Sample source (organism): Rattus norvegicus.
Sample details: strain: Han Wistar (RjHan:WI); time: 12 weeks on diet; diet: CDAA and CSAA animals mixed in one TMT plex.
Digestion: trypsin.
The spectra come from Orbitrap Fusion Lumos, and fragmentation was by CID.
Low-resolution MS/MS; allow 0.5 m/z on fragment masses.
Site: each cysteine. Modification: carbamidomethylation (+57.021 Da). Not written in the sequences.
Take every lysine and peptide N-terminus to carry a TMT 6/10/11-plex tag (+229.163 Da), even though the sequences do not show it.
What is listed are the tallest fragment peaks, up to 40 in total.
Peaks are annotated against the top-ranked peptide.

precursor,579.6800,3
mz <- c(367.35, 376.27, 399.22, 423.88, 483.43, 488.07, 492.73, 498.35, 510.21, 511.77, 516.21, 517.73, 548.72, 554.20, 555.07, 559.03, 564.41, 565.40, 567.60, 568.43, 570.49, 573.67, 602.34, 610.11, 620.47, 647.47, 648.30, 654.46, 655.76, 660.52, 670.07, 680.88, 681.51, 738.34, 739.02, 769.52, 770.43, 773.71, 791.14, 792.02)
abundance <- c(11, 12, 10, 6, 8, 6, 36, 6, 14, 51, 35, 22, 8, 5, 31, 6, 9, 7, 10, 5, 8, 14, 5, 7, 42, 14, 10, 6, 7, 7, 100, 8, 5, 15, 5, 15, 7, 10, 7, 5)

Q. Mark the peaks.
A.
y3	399.22
b6^2+	555.07
b7^2+	620.47
b8^2+	670.07
b9^2+	738.34
b9^3+	492.73
b10^3+	511.77
prec-H2O^3+	573.67

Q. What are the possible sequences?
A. TPKPLLMVHGW
Probability correct: 90%
Also possible: nothing close

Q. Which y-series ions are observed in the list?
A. y3.

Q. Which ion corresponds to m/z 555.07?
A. m/z 555.07 is due to b6^2+, that is, the first 6 residues (TPKPLL), charge 2+.